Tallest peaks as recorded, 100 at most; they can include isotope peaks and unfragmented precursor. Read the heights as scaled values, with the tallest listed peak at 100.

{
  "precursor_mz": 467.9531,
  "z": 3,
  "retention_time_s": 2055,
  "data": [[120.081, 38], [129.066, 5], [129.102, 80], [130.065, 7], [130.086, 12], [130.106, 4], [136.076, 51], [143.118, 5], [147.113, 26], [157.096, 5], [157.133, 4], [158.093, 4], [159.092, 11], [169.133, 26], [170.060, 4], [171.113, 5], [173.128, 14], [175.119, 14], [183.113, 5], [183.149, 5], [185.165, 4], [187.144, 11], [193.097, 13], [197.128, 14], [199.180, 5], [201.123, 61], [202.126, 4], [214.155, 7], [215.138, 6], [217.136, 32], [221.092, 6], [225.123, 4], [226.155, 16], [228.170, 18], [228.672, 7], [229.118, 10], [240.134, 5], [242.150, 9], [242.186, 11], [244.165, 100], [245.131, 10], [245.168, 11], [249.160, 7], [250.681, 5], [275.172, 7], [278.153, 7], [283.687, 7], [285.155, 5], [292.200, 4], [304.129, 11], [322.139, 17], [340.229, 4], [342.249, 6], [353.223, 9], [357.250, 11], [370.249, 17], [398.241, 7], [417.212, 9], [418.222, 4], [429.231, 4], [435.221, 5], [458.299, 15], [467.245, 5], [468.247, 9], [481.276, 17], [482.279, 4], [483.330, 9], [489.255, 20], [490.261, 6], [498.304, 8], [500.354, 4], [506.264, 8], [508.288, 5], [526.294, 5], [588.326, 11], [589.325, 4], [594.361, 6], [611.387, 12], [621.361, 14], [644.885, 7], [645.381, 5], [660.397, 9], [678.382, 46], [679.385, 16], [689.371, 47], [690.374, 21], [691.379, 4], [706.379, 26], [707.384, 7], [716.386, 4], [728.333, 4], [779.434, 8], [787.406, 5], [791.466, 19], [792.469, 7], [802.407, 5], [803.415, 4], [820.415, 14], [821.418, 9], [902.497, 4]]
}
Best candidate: IKQIQLGYTLPK (0.99)
Theoretical neutral mass: 1400.8391 Da; Mass error: -1.2 ppm; Intensity explained: 42%; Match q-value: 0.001; Measured neutral mass: 1400.837 Da; Residues whose order the peaks leave open: Q3-I4
Matched peaks: 147.113 is y1; 244.165 is y2; 357.250 is y3; 458.299 is y4; 621.361 is y5; 678.382 is y6; 791.466 is y7; 644.885 is y11(2+); 242.186 is b2; 483.330 is b4; 611.387 is b5; 129.102 is y1-H2O; 130.086 is y1-NH3; 226.155 is y2-H2O; 902.497 is y8-NH3; 594.361 is b5-NH3; 342.249 is a3; 304.129 is GYT-H2O internal; 322.139 is GYT internal; 435.221 is LGYT internal; 498.304 is KQIQ internal; 136.076 is immonium Y; 130.106 is y1-H2O 13C; 245.168 is y2 13C; 645.381 is y11(2+) 13C; 679.385 is y6 13C; 792.469 is y7 13C

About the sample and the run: The peptides result from digestion with trypsin. Mass spectrometer Q Exactive HF, fragmentation HCD.